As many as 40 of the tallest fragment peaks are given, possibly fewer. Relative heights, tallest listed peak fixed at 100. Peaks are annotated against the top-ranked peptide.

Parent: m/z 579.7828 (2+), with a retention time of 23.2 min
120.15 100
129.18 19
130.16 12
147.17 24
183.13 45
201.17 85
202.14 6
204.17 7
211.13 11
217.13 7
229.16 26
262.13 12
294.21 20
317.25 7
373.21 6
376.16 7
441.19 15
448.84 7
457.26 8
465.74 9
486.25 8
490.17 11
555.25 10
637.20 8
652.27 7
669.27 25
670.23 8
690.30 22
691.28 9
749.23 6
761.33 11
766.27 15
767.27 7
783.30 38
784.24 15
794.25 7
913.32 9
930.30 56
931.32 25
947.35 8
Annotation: [(147.17, "y1 +K"), (294.21, "y2 +F"), (441.19, "y3 +F"), (555.25, "y4 +N"), (669.27, "y5 +N"), (783.30, "y6 +N"), (930.30, "y7 +F"), (465.74, "y7²⁺"), (229.16, "b2 +EV"), (376.16, "b3 +F"), (490.17, "b4 +N"), (652.27, "y5-NH3"), (766.27, "y6-NH3"), (913.32, "y7-NH3"), (211.13, "b2-H2O"), (201.17, "a2"), (690.30, "a6"), (120.15, "F immonium"), (670.23, "y5+i"), (767.27, "y6-NH3+i"), (784.24, "y6+i"), (931.32, "y7+i")]
Leading candidate: EVFNNNFFK 0.99
Mods: none | Error: +0.4 ppm | Cleavages seen: 7 of 8 | Neutral mass: 1157.551 Da | Order taken from the database: E1-V2

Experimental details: The study covers Drosophila melanogaster and Homo sapiens. Proteolytic enzyme: trypsin. Data were collected on Orbitrap Fusion. Fragment m/z values are accurate only to about 0.5.